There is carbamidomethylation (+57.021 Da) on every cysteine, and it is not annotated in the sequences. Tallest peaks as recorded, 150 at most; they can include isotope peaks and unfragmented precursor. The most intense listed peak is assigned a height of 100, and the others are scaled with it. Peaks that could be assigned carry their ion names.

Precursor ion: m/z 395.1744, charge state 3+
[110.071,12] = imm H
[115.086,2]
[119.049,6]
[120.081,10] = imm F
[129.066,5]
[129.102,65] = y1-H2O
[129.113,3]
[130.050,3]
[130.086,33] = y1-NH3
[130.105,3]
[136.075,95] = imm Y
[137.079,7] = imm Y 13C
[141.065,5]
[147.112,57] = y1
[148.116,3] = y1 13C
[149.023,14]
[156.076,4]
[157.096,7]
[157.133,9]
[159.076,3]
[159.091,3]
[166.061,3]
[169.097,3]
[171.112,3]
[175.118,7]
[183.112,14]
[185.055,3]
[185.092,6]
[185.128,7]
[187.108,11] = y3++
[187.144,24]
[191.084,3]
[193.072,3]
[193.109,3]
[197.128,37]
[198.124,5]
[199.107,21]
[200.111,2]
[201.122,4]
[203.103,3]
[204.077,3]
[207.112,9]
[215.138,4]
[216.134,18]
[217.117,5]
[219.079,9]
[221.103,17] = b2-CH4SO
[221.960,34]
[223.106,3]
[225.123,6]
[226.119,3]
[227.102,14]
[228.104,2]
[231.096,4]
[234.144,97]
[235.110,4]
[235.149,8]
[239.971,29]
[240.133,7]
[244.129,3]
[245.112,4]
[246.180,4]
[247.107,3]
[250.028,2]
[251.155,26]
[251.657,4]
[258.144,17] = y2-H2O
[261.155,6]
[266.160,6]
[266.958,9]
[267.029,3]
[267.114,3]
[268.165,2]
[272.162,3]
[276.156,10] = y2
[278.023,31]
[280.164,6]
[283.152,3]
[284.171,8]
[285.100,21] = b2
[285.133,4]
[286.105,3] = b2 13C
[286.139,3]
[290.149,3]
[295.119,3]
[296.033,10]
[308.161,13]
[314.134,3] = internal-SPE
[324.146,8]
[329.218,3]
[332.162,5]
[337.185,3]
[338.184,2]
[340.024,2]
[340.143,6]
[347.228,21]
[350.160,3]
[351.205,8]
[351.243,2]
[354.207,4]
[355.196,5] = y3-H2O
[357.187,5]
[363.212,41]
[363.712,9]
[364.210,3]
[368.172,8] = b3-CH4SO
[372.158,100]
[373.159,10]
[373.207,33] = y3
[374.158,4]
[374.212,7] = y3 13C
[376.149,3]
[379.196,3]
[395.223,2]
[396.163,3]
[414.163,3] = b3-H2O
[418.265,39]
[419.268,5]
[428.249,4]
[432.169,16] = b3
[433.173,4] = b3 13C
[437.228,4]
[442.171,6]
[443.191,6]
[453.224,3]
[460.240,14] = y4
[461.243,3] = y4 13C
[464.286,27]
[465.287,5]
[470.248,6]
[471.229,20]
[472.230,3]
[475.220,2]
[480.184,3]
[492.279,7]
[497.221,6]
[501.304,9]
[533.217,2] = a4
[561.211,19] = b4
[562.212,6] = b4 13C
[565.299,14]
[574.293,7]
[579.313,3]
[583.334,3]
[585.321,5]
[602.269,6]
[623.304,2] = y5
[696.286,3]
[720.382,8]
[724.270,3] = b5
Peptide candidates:
  M[Oxidation]HFEYSPEK [near certain]
Mods: oxidation on M1
Molecular formula: C53H74N12O17S
Calculated monoisotopic mass: 1182.5016 Da
Mass error: -0.2 ppm
Bonds covered: 7 of 8
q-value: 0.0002

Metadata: Peptides were produced with trypsin as the protease. Instrument: Q Exactive (fragmentation by HCD).